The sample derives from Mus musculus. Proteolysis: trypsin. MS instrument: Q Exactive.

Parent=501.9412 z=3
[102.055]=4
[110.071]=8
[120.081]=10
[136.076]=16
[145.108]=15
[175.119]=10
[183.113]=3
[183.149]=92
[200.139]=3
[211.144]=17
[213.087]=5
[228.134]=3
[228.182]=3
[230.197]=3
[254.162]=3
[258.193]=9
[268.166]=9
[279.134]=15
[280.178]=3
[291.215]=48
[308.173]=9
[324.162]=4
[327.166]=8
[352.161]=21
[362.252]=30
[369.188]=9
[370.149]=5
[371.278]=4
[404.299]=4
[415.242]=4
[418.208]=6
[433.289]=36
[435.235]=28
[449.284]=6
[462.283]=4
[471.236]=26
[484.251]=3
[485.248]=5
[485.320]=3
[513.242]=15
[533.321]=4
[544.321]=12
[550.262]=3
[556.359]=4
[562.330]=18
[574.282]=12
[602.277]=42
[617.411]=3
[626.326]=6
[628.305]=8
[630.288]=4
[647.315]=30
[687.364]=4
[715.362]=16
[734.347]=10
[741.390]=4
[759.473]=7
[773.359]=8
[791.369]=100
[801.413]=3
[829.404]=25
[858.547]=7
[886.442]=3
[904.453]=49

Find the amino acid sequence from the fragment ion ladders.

The precursor ion at m/z 501.9412 carries charge 3+, so its neutral mass is 1502.802 Da.

y series (read from the C-terminus; start 19.018, water plus a proton):
y1 291.215: +272.197 = K(+144.10)
y2 362.252: +71.037 = A
y3 433.289: +71.037 = A
y4 562.330: +129.041 = E
The last y ion falls 941.48 short of MH+, which corresponds to a gap (residues unknown)

Beginning at a proton (1.007), read the b ions from the N-terminus:
b1 308.173: +307.166 = Y with the terminal +144.10
b2 471.236: +163.063 = Y
b3 602.277: +131.041 = M
b4 715.362: +113.085 = L/I
b5 829.404: +114.042 = N

The complement of y 562.330 lies 113.08 from b 829.404: L/I

[iTRAQ4plex]-YYMLNIEAAK[iTRAQ4plex] matches; calculated mass 1502.805 Da. The ladders do not distinguish L from I.

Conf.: 0.99
Fragment matches:
291.215,y1
602.277,b3
433.289,y3
362.252,y2
471.236,b2
829.404,b5
562.330,y4
715.362,b4
136.076,imm. Y
145.108,tag ion
544.321,y4-H2O
574.282,a3
308.173,b1
102.055,imm. E
687.364,a4
801.413,a5
280.178,a1